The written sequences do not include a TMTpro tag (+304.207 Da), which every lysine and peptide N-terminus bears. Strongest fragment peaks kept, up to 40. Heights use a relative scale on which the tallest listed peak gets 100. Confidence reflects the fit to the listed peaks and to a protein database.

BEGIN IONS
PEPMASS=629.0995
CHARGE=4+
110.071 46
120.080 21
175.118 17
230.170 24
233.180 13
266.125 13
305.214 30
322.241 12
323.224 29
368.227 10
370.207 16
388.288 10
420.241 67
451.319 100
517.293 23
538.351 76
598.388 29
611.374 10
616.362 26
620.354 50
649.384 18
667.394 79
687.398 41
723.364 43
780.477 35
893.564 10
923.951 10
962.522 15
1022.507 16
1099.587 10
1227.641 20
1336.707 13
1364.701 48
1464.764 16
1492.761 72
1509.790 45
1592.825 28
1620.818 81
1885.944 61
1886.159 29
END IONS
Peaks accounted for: 451.32 -> y1 | 538.35 -> y2 | 667.39 -> y3 | 780.48 -> y4 | 893.56 -> y5 | 420.24 -> b1 | 517.29 -> b2 | 616.36 -> b3 | 687.40 -> b4 | 962.52 -> b6 | 1099.59 -> b7 | 1227.64 -> b8 | 1364.70 -> b9 | 1492.76 -> b10 | 1620.82 -> b11 | 649.38 -> y3-H2O | 1336.71 -> a9 | 1464.76 -> a10 | 1592.83 -> a11 | 266.13 -> int(QH) | 370.21 -> int(QQL) | 110.07 -> imm(H) | 120.08 -> imm(F) | 305.21 -> whole tag
Likeliest peptide: DPVAFQHQHQQLLESK
Assignment confidence: 0.99
Mods: only the fixed ones
Chemical formula: C100[13C]14H179N27[15N]4O32
Theoretical neutral mass: 2512.3684 Da
Mass error: +0.2 ppm
Explained intensity: 69%
Bonds covered: 14 of 15
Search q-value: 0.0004
Source protein: Large subunit GTPase 1 homolog (Lsg1, Q3UM18)
Position in protein: 540-555
Observed mass: 2512.369 Da

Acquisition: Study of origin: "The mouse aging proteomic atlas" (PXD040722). Sampled organism(s): Mus musculus. Peptides were generated by digestion with trypsin. MS/MS acquired on Orbitrap Fusion Lumos.